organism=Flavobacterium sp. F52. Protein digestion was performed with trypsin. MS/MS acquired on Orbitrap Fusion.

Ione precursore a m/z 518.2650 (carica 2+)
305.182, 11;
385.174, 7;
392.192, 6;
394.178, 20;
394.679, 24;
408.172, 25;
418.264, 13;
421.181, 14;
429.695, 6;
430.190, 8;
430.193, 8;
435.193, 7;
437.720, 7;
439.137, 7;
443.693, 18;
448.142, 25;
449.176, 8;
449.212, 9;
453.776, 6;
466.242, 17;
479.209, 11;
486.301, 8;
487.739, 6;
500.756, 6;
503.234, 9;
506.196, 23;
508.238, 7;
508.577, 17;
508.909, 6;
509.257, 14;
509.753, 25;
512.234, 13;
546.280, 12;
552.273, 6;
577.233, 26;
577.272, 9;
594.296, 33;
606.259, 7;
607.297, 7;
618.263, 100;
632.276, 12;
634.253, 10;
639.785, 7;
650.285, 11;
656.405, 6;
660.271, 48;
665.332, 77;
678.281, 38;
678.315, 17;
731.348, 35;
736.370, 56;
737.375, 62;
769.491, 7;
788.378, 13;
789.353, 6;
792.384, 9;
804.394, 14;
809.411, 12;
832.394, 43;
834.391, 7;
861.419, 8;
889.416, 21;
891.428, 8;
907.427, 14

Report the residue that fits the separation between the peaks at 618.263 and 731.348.
The interval measures 113.085 and matches leucine or isoleucine (L/I), residue mass 113.084.

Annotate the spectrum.
* 618.26 = b5
* 832.39 = b7
* 731.35 = b6
* 509.75 = precursor-NH3++
* 889.42 = b8
* 804.39 = a7
* 509.26 = precursor-H2O++
* 418.26 = y4
* 305.18 = y3
* 503.23 = b4
* 792.38 = y7
* 861.42 = a8

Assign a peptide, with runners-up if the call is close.
1) SRVC[+57.0215]DLTGK [0.99]

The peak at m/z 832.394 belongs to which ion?
What appears at m/z 832.394 is b7, namely the first 7 residues (SRVCDLT), charge 1+.